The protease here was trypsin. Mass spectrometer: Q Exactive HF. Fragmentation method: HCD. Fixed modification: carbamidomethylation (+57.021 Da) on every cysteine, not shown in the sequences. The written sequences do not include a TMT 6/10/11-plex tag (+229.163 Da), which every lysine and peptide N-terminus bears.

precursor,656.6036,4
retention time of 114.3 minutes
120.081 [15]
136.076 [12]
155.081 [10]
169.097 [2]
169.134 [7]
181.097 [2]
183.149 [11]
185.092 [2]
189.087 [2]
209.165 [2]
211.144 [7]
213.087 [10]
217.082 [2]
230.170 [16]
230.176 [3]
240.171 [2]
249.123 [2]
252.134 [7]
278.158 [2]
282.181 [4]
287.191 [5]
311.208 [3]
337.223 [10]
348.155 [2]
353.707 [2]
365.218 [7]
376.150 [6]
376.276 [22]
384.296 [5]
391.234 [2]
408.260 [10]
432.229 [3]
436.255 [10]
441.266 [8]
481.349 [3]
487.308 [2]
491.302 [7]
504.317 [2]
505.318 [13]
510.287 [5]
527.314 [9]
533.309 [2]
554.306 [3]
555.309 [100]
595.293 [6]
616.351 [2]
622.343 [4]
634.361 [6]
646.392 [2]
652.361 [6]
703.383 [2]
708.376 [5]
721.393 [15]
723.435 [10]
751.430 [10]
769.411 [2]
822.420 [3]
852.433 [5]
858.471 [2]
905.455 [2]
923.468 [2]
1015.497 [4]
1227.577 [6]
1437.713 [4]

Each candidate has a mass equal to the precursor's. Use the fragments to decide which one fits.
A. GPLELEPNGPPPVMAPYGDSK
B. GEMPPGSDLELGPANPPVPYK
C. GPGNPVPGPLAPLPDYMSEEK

Answer: C

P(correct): 99%
Interpreted peaks: b4 at 555.309, y1 at 376.276, cleaved tag at 230.170, y4 at 721.393, y2 at 505.318, Imm-Y at 136.076, internal-PL-CO at 183.149, internal-PG at 155.081, internal-PGPLA at 436.255, a6 at 723.435, internal-PD at 213.087, b6 at 751.430, a4 at 527.314, b3 at 441.266, internal-PL at 211.144, internal-PGPL at 365.218, internal-PGP at 252.134, y8 at 1227.577, y3 at 634.361, b5 at 652.361, internal-PDY at 376.150, b1 at 287.191, y5 at 852.433, y6 at 1015.497, internal-PLA at 282.181, y10 at 1437.713, internal-PD-CO at 185.092, y2-H2O at 487.308, internal-SE at 217.082, y3-H2O at 616.351, internal-AP at 169.097, y4-H2O at 703.383, internal-SE-CO at 189.087, internal-PGPLAP at 533.309